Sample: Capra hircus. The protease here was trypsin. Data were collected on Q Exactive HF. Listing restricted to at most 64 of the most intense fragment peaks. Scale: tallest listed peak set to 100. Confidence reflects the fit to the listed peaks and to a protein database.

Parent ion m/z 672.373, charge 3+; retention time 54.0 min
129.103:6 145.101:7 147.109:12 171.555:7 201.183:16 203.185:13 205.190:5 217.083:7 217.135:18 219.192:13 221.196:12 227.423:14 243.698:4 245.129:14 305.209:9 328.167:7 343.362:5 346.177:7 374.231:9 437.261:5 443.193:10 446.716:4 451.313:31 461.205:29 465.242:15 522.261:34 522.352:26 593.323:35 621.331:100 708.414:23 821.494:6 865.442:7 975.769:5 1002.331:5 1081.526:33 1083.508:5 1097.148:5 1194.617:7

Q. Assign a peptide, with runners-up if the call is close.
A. (+304.21)-C(+57.02)GVPFTDLLDAAK(+304.21)
ID confidence: near certain

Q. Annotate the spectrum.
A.
451.313	y1
522.352	y2
708.414	y4
821.494	y5
465.242	b1
522.261	b2
621.331	b3
865.442	b5
1081.526	b7
1194.617	b8
593.323	a3
245.129	int. PF
305.209	tag ion

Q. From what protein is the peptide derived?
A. AMP deaminase 2 (AMPD2, A0A8C2RHQ9), residues 285 to 297.

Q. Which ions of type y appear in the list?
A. y1, y2, y4 and y5.

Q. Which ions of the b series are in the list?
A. b1, b2, b3, b5, b7 and b8.

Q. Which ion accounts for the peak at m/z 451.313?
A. Ion y1 is the peak at m/z 451.313: the last residue (K), charge 1+.